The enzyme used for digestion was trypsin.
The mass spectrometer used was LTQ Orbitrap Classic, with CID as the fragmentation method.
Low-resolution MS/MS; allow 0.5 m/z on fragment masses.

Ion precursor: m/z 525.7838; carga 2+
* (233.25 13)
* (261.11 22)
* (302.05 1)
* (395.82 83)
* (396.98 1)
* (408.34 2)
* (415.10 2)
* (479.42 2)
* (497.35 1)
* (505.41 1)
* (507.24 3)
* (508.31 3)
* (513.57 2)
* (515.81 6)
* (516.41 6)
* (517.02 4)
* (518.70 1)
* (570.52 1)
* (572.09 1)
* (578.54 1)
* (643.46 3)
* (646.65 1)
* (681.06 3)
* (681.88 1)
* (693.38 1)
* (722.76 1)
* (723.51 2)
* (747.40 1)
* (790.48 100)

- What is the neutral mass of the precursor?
  (m/z − 1.00728) × 2 = 1049.553 Da.

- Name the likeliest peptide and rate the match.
  1. FLPDVANFK (high)

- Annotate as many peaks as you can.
  233.25 (a2), 261.11 (b2), 395.82 (y7++), 479.42 (y4), 643.46 (b6), 790.48 (y7)

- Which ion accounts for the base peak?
  Identity of m/z 790.48: y7 - the last 7 residues (PDVANFK), charge 1+.